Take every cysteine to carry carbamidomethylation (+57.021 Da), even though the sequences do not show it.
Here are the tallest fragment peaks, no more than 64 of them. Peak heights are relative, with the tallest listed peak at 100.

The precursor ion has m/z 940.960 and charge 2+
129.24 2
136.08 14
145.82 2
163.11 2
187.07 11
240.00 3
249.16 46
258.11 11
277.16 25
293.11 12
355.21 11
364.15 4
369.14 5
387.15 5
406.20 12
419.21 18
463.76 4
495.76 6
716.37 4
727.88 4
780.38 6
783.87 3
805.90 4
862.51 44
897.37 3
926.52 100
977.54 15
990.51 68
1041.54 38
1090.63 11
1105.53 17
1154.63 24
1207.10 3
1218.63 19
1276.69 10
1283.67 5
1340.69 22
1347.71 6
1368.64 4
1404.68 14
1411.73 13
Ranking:
1. LYEAGELDPLTM(+15.99)LPM(+15.99)R: firm, 99%
Modified residues: oxidation on M12 and oxidation on M15; Calculated monoisotopic mass: 1879.9060 Da; Bonds covered: 8 of 15; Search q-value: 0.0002; Order not shown by the fragments: L1-Y2, G5-E6, P9-L10, T11-L13, P14-R16
Fragment annotation:
419.21	y3+
780.38	y6+
990.51	y8+
495.76	y8++
1105.53	y9+
1218.63	y10+
1404.68	y12+
277.16	b2+
406.20	b3+
355.21	y3-CH4SO+
716.37	y6-CH4SO+
926.52	y8-CH4SO+
1041.54	y9-CH4SO+
1154.63	y10-CH4SO+
1283.67	y11-CH4SO+
1340.69	y12-CH4SO+
1411.73	y13-CH4SO+
249.16	a2+
258.11	internal EAG
364.15	internal YEA
387.15	internal EAGE
136.08	Y immonium

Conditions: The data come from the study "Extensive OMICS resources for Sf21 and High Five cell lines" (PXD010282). Species in the dataset: Spodoptera frugiperda and Trichoplusia ni. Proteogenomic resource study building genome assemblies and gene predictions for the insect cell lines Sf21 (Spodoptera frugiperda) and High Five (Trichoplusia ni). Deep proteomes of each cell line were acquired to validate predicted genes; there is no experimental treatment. Experimental condition: strain: High Five; material: cells; extract: tryptic peptides, high pH reversed-phase prefractionated; method: MaxQuant Andromeda peak list, HCD FTMS. Cleavage enzyme: trypsin. Where isotope peaks gave a fragment's charge, it was converted to its singly charged m/z.